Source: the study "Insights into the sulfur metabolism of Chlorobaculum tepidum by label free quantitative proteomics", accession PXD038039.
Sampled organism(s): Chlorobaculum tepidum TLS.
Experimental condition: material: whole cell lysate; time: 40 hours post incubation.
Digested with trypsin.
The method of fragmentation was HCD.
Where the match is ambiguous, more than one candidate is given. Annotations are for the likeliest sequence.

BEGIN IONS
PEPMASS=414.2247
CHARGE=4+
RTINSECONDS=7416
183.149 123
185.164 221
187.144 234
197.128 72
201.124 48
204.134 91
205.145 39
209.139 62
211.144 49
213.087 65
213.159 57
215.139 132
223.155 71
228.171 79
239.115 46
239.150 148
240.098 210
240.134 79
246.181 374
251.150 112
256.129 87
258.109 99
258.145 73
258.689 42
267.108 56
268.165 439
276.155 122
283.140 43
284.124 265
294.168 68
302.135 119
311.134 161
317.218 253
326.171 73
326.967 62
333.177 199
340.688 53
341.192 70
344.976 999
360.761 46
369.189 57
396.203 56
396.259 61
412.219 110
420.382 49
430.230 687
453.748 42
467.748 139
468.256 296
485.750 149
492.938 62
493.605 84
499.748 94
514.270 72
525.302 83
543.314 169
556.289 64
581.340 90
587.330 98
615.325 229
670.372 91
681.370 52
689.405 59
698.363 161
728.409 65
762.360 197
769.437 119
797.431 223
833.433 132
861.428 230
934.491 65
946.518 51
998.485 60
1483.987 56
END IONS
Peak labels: 276.155: y2 +EK; 333.177: y3 +G; 430.230: y4 +P; 543.314: y5 +L; 340.688: y6++ +H; 514.270: y13+++; 213.159: b2 +LV; 581.340: b5 +RPD; 728.409: b6 +F; 556.289: b9++ +M(+15.99)VH; 258.145: y2-H2O; 412.219: y4-H2O; 525.302: y5-H2O; 185.164: a2; 268.165: internal LPG; 284.124: internal PGE; 369.189: internal RPD; 468.256: internal VRPD
Top candidate: LVRPDFM(+15.99)VHLPGEK
Estimated confidence: firm
Competing matches: nothing close
Modifications: oxidation on M7; Molecular formula: C75H120N20O20S; Share of listed intensity explained: 32%; Cleavages seen: 9 of 13; Species: Chlorobaculum tepidum